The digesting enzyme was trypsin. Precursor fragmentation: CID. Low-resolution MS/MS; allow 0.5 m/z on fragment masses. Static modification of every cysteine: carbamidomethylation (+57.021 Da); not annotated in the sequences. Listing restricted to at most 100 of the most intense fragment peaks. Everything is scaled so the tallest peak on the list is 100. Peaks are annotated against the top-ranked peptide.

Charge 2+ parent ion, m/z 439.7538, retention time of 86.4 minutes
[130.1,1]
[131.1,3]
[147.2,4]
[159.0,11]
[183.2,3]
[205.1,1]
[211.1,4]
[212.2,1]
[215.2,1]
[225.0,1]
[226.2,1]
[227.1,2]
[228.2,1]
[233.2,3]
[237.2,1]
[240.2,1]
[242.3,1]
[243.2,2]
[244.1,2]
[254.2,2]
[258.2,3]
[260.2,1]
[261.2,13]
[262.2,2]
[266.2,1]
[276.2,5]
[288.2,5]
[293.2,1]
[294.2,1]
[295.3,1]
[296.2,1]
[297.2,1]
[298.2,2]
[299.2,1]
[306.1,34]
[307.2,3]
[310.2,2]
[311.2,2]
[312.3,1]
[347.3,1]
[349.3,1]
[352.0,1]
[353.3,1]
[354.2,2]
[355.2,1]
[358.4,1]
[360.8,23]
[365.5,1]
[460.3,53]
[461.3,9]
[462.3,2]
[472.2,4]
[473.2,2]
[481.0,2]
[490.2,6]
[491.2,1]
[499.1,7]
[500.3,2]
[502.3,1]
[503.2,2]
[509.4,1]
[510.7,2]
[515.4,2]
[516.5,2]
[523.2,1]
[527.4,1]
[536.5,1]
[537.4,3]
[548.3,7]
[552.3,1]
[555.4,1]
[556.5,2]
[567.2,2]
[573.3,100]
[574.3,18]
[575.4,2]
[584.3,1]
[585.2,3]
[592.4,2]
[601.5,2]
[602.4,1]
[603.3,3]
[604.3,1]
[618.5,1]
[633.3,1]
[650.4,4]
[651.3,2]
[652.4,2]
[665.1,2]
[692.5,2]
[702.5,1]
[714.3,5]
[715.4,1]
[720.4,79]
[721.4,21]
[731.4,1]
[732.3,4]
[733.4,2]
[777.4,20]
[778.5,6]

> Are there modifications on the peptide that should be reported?
Negative.

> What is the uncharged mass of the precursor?
The m/z less the proton mass (1.00728), all multiplied by 2, is 877.493 Da.

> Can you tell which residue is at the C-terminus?
Lysine, i.e. K.

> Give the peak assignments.
131.1 a2 | 147.2 y1 | 159.0 b2 | 258.2 y2-H2O | 276.2 y2 | 288.2 b3-H2O | 306.1 b3 | 360.8 y6++ | 460.3 y4 | 461.3 y4 isotope | 472.2 b5-H2O | 473.2 b5-H2O isotope | 490.2 b5 | 491.2 b5 isotope | 573.3 y5 | 574.3 y5 isotope | 585.2 b6-H2O | 603.3 b6 | 604.3 b6 isotope | 714.3 b7-H2O | 715.4 b7-H2O isotope | 720.4 y6 | 721.4 y6 isotope | 732.3 b7 | 733.4 b7 isotope | 777.4 y7 | 778.5 y7 isotope

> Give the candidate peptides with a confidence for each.
TGFLALEK
Match confidence: almost certain
Lower-ranked matches: none found

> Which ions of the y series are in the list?
y1, y2, y4, y5, y6 and y7.

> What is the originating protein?
Tetratricopeptide repeat protein (B9G79_02425, A0A1Z3N516, Bdellovibrio bacteriovorus), residues 359 to 366.

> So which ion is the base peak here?
The ion y5 accounts for m/z 573.3: the last 5 residues (LALEK), charge 1+.